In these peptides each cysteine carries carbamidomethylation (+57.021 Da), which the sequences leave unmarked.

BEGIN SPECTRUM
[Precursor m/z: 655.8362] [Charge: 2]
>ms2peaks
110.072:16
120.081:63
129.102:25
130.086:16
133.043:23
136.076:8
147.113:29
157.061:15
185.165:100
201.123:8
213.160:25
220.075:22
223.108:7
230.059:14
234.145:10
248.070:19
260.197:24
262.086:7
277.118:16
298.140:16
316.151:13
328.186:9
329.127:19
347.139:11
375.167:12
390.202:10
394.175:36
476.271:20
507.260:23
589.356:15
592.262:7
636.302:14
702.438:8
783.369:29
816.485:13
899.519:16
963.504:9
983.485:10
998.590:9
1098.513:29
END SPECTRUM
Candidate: VIDSLFELCSK
Est. probability: 0.99
Other possibilities: none
Chemical formula: C58H95N13O19S; Precursor mass error: -0.7 ppm; Bonds covered: 8 of 10; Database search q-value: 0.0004; Measured neutral mass: 1309.658 Da
Fragment assignments: 120.081 is imm(F), 129.102 is y1-H2O+, 130.086 is y1-NH3+, 133.043 is imm(C(cam)), 147.113 is y1+, 185.165 is a2+, 201.123 is int. SL, 213.160 is b2+, 220.075 is int. CS-CO, 230.059 is int. CS-H2O, 234.145 is y2+, 248.070 is int. CS, 277.118 is int. FE, 298.140 is int. IDS-H2O, 316.151 is int. IDS, 328.186 is b3+, 390.202 is int. LFE, 394.175 is y3+, 507.260 is y4+, 636.302 is y5+, 783.369 is y6+, 983.485 is y8+, 1098.513 is y9+

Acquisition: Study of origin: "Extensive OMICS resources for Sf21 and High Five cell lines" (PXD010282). The study's record names Spodoptera frugiperda and Trichoplusia ni. The protein sample was treated with trypsin for digestion. Processing: isotope clusters collapsed and converted to charge 1; other peaks left as measured.